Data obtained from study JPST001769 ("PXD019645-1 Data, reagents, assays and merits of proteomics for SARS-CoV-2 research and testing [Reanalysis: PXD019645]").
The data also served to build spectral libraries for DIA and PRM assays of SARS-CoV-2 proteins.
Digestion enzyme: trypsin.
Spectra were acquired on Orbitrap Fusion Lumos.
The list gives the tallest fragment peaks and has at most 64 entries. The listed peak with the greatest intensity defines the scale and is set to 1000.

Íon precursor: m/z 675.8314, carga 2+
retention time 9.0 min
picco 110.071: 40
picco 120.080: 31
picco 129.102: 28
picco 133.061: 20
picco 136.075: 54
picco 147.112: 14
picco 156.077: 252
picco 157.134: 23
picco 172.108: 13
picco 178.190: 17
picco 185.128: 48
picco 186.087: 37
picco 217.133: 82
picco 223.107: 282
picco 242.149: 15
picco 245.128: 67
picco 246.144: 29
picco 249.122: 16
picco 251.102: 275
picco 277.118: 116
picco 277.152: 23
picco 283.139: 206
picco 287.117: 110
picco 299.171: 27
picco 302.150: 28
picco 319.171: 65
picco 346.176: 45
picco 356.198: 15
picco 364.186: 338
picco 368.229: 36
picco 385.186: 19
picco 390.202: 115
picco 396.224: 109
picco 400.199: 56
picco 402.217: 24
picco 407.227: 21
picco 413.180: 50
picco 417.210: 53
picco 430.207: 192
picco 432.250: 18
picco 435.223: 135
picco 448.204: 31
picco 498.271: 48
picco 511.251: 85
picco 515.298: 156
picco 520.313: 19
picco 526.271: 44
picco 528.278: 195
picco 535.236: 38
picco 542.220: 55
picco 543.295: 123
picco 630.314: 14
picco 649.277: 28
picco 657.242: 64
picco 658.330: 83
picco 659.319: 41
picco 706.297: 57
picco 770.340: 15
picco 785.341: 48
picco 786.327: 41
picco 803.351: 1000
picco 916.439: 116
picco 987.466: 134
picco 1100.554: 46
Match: SYLALPGNSGEDK (99%)
Mods: none
Elemental formula: C58H91N15O22
Monoisotopic mass: 1349.6463 Da
Precursor mass error: +1.4 ppm
Matched intensity: 53%
Cleavages seen: 9 of 12
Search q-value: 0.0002
Precursor neutral mass: 1349.648 Da
Residues the ladder does not order: S1-Y2, G10-D12
Assignments:
picco 110.071: 40 <n/a>
picco 120.080: 31 <n/a>
picco 129.102: 28 <y1-H2O>
picco 133.061: 20 <n/a>
picco 136.075: 54 <Y immonium>
picco 147.112: 14 <y1>
picco 156.077: 252 <n/a>
picco 157.134: 23 <internal-LA-CO>
picco 172.108: 13 <n/a>
picco 178.190: 17 <n/a>
picco 185.128: 48 <internal-LA>
picco 186.087: 37 <n/a>
picco 217.133: 82 <n/a>
picco 223.107: 282 <a2>
picco 242.149: 15 <n/a>
picco 245.128: 67 <n/a>
picco 246.144: 29 <n/a>
picco 249.122: 16 <n/a>
picco 251.102: 275 <b2>
picco 277.118: 116 <n/a>
picco 277.152: 23 <internal-YL>
picco 283.139: 206 <n/a>
picco 287.117: 110 <n/a>
picco 299.171: 27 <n/a>
picco 302.150: 28 <n/a>
picco 319.171: 65 <n/a>
picco 346.176: 45 <b3-H2O>
picco 356.198: 15 <n/a>
picco 364.186: 338 <b3>
picco 368.229: 36 <n/a>
picco 385.186: 19 <n/a>
picco 390.202: 115 <n/a>
picco 396.224: 109 <n/a>
picco 400.199: 56 <n/a>
picco 402.217: 24 <n/a>
picco 407.227: 21 <a4>
picco 413.180: 50 <internal-PGNSG>
picco 417.210: 53 <b4-H2O>
picco 430.207: 192 <n/a>
picco 432.250: 18 <n/a>
picco 435.223: 135 <b4>
picco 448.204: 31 <y4>
picco 498.271: 48 <n/a>
picco 511.251: 85 <n/a>
picco 515.298: 156 <n/a>
picco 520.313: 19 <n/a>
picco 526.271: 44 <n/a>
picco 528.278: 195 <n/a>
picco 535.236: 38 <y5>
picco 542.220: 55 <internal-PGNSGE>
picco 543.295: 123 <n/a>
picco 630.314: 14 <n/a>
picco 649.277: 28 <y6>
picco 657.242: 64 <n/a>
picco 658.330: 83 <n/a>
picco 659.319: 41 <n/a>
picco 706.297: 57 <y7>
picco 770.340: 15 <n/a>
picco 785.341: 48 <y8-H2O>
picco 786.327: 41 <y8-NH3>
picco 803.351: 1000 <y8>
picco 916.439: 116 <y9>
picco 987.466: 134 <y10>
picco 1100.554: 46 <y11>